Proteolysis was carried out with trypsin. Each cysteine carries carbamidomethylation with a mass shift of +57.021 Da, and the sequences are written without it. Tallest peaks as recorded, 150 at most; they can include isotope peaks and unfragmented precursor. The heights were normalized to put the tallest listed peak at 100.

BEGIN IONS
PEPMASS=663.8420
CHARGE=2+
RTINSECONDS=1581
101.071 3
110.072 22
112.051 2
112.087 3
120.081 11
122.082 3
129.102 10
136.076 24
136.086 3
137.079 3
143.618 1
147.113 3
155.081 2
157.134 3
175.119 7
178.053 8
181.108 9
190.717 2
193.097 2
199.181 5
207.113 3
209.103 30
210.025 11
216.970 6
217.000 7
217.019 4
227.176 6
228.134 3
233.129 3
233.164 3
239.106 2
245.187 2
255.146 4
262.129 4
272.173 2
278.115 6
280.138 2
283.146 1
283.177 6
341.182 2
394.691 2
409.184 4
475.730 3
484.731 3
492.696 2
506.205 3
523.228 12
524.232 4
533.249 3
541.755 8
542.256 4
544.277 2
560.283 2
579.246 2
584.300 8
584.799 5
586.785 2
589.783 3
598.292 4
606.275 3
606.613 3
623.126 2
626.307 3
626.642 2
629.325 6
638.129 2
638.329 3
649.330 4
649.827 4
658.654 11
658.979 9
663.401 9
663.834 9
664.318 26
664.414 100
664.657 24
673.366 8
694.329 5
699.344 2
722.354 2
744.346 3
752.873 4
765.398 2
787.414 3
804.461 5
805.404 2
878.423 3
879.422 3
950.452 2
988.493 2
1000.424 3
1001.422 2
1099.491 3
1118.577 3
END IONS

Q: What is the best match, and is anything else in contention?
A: {"HAAENPGKYNIL": 0.99}

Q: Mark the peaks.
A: 209.10 -> b2, 136.08 -> immonium Y, 110.07 -> immonium H, 523.23 -> b5, 181.11 -> a2, 541.76 -> b10(2+), 673.37 -> internal PGKYNI, 283.18 -> internal PGK, 227.18 -> y2-H2O, 804.46 -> y7, 542.26 -> b10(2+) 13C, 524.23 -> b5 13C, 262.13 -> b3-H2O, 409.18 -> b4, 598.29 -> b11(2+), 484.73 -> b9(2+), 506.21 -> b5-NH3, 533.25 -> b10-NH3(2+), 475.73 -> b9-H2O(2+), 137.08 -> immonium Y 13C, 589.78 -> b11-NH3(2+), 1118.58 -> y10, 805.40 -> b8, 560.28 -> internal PGKYN, 950.45 -> b9-H2O, 280.14 -> b3, 394.69 -> b8-NH3(2+), 245.19 -> y2

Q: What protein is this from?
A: Heterogeneous nuclear ribonucleoprotein U (HNRNPU, Q00839), residues 517 to 528.

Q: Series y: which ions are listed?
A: y2, y7 and y10.